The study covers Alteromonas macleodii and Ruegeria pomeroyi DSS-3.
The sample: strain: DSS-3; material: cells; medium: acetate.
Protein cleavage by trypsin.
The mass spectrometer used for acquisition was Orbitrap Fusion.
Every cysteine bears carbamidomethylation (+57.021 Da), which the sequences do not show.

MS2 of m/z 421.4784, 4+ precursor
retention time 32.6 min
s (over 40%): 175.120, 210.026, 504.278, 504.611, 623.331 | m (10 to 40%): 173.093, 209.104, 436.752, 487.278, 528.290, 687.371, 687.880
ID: TAHKNGTTLREEAVR - 90%
Modifications: none; Calculated mass: 1681.8860 Da; Mass error: -0.9 ppm; Explained intensity: 70%; Order not fixed by the main ion series: T1-A2, N5-T7, L9-V14
Peaks accounted for:
504.611	y13+++ isotope
504.278	y13+++
623.331	y11++
175.120	y1+
487.278	y8++
209.104	internal-AH
436.752	y7++
687.371	y12++
173.093	b2+